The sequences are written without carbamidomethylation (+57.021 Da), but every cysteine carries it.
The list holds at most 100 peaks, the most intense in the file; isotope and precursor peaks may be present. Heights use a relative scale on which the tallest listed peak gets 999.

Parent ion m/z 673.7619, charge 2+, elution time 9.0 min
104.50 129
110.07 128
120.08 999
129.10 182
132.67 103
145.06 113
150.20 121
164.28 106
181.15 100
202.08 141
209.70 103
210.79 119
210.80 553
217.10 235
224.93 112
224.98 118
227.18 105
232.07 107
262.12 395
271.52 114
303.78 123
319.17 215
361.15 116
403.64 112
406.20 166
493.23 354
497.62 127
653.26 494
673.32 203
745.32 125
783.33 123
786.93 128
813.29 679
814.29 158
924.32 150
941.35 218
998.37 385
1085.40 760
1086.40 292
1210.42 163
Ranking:
#1 FNSGQCCSSGSR	0.99
Modifications: only the fixed ones | Molecular formula: C50H79N19O21S2 | Monoisotopic mass: 1345.5139 Da | Matched intensity: 58% | Bonds covered: 8 of 11 | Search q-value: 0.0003 | Observed mass: 1345.509 Da | Cleavage: one end was not made by the enzyme
Peak identities: y3 (319.17); y4 (406.20); y5 (493.23); y6 (653.26); y7 (813.29); y8 (941.35); y9 (998.37); y10 (1085.40); b2 (262.12); y8-NH3 (924.32); internal SG (145.06); internal NS (202.08); imm F (120.08); y10 isotope (1086.40)

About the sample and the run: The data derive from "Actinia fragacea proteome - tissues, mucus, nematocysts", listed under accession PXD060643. The sample comes from Actinia fragacea. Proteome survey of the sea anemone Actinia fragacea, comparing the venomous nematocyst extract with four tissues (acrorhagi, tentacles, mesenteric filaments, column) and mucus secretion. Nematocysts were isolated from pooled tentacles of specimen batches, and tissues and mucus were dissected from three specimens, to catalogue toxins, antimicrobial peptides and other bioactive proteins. SDT lysis with sonication (tissues homogenised), FASP with trypsin digestion, C18 desalting; nano-LC-MS/MS on PepMap C18 column, Q Exactive HF, positive mode, data-dependent top-15 acquisition. Conditions of this sample: extract: SDT buffer protein extract, trypsin digest. Protease used: trypsin. Data were collected with HCD fragmentation on Q Exactive HF.